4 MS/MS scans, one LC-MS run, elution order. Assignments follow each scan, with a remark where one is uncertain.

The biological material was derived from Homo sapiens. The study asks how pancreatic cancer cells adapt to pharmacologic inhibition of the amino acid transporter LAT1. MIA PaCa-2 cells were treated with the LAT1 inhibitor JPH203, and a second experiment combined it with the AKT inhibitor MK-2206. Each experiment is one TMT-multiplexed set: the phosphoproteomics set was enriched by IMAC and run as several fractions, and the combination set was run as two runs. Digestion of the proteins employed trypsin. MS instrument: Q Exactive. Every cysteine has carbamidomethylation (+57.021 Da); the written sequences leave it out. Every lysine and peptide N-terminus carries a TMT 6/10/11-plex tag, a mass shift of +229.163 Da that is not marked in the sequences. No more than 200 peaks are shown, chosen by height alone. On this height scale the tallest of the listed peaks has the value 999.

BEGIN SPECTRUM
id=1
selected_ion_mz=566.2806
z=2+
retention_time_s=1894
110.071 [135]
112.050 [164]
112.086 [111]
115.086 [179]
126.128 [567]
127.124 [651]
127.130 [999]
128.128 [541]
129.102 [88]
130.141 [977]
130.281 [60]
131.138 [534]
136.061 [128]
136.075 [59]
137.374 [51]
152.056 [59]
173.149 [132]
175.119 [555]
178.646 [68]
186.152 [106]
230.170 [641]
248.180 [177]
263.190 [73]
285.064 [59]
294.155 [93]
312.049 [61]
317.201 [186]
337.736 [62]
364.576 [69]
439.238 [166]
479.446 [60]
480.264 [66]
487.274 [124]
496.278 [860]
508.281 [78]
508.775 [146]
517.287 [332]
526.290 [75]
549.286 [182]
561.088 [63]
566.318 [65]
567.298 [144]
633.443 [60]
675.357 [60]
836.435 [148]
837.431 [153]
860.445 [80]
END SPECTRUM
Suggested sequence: not identified

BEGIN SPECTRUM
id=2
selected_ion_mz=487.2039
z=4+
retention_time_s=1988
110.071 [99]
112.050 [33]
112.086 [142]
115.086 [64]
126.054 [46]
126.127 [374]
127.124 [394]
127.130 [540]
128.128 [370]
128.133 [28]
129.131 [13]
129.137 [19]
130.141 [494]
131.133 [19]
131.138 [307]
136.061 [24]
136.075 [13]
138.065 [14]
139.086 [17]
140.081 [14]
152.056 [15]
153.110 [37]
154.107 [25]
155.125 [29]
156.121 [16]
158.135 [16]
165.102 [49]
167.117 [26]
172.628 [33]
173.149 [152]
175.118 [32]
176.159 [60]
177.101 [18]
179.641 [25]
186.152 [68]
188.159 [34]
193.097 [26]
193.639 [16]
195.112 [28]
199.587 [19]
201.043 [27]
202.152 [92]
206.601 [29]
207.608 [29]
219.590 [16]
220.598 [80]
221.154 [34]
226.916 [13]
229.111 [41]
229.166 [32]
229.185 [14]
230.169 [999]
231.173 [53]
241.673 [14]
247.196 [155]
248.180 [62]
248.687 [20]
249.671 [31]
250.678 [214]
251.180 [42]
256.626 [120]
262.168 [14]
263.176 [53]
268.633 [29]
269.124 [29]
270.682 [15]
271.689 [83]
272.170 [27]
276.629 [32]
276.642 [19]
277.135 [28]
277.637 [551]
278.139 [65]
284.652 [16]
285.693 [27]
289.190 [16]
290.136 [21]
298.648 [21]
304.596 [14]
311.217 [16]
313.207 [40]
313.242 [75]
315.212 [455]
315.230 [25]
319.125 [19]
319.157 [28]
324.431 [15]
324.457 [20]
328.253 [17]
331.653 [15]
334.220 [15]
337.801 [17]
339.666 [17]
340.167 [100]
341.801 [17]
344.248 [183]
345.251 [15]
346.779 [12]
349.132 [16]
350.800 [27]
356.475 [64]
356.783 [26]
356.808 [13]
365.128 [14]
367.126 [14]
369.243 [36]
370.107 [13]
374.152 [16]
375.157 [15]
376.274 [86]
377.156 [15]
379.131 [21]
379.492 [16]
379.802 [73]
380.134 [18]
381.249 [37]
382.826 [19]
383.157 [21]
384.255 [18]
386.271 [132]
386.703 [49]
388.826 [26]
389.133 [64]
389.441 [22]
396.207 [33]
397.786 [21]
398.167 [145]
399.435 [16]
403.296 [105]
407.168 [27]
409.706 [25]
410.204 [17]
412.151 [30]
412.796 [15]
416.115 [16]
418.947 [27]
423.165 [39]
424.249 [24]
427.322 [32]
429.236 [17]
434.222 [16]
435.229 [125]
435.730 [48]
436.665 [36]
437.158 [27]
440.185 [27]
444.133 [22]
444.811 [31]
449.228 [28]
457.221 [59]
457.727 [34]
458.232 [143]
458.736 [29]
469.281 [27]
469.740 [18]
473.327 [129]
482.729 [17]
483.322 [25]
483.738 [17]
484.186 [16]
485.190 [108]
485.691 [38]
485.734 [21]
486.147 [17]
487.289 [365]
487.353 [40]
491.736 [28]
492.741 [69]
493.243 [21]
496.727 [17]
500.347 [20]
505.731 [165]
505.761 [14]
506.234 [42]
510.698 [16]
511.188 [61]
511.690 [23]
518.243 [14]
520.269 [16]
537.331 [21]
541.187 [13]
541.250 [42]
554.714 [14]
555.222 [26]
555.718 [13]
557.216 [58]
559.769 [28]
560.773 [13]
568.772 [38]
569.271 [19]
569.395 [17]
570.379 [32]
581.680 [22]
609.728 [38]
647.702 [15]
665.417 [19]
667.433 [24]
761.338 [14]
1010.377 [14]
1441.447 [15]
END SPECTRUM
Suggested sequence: no peptide assigned

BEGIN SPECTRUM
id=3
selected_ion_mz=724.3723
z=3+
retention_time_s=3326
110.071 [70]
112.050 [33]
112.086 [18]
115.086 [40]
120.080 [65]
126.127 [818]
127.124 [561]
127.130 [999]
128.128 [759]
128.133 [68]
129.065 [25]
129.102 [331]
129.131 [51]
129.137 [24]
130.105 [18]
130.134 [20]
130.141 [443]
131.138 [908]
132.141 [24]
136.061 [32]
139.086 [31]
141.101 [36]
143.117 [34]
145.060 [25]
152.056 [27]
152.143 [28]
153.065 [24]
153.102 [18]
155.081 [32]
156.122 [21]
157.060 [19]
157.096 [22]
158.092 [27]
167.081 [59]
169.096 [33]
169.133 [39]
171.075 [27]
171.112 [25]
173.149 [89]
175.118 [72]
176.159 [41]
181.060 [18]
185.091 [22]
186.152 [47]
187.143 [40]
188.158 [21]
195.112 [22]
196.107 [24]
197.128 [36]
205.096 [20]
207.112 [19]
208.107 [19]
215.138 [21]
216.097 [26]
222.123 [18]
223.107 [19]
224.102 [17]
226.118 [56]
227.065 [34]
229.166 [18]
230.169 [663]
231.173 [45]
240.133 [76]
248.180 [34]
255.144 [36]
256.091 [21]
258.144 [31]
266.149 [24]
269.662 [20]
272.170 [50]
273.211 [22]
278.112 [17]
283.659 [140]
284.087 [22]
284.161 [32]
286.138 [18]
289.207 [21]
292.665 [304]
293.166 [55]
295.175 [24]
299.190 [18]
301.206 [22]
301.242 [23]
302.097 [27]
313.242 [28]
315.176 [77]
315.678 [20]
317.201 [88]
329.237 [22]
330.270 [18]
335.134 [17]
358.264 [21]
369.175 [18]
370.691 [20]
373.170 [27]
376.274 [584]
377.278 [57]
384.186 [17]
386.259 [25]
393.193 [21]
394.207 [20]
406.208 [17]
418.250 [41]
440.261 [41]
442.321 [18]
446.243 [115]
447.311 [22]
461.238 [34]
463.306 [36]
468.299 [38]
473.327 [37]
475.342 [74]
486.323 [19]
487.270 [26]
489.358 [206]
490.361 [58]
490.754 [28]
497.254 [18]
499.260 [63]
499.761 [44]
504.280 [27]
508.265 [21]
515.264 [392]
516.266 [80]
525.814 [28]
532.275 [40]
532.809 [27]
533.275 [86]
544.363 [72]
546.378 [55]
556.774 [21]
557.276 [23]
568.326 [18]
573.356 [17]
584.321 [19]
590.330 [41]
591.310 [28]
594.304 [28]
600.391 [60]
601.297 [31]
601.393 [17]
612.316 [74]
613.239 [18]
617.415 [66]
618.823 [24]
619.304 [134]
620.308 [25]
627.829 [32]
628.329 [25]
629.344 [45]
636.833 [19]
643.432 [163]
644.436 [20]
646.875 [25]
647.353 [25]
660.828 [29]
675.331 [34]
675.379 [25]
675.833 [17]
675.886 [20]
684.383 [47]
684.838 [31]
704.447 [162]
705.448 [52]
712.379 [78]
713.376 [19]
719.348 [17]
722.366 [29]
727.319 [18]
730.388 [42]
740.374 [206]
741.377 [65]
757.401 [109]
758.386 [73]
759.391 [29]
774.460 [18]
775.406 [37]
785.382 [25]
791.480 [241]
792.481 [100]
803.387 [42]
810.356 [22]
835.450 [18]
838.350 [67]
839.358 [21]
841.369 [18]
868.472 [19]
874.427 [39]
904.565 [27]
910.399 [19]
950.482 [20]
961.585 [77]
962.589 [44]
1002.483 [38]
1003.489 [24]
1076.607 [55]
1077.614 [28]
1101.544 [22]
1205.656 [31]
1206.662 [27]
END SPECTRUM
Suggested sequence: no confident match

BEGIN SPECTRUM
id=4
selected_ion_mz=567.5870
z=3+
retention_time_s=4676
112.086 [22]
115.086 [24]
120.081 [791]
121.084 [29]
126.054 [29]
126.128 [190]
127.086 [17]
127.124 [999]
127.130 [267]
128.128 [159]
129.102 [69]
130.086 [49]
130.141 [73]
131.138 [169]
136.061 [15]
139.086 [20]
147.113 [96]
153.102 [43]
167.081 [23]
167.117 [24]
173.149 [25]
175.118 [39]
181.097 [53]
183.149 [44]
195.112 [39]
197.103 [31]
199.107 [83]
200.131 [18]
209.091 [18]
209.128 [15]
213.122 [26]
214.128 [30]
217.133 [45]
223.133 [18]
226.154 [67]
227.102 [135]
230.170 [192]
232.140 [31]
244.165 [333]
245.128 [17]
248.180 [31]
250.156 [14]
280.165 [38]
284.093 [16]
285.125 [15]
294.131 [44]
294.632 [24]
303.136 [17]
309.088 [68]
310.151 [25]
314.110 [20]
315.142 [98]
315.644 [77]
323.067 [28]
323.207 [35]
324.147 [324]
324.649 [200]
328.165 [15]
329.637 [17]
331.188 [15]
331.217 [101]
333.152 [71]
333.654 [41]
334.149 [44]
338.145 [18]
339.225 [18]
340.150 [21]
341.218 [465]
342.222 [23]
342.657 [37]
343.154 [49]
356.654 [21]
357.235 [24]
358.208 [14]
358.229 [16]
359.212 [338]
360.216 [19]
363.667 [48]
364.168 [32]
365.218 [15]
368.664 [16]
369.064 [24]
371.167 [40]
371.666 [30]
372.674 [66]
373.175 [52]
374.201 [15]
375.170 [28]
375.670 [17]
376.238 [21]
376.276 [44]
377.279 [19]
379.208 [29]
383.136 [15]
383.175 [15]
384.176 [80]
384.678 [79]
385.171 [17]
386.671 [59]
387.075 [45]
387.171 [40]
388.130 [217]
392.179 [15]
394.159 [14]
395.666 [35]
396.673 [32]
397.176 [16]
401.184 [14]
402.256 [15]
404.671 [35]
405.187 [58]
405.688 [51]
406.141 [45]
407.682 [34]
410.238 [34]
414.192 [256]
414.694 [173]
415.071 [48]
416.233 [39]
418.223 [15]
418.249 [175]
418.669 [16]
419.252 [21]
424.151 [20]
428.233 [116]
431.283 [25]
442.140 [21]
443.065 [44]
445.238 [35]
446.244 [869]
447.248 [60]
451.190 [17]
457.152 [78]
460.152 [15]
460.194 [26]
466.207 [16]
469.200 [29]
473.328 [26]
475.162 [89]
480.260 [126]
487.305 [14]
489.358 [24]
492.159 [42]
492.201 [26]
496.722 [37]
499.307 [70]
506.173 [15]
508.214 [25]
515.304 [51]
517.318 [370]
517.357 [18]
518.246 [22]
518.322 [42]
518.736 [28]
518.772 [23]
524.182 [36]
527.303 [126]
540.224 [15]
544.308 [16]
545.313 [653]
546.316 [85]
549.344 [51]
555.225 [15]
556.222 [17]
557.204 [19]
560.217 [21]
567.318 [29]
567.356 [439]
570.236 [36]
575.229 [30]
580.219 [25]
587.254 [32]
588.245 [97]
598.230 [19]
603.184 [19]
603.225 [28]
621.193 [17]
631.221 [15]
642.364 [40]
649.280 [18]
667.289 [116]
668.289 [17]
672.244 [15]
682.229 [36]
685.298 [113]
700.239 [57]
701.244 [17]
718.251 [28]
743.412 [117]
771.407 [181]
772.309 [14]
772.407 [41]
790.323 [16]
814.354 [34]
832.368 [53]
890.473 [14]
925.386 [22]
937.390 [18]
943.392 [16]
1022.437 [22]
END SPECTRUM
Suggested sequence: no confident match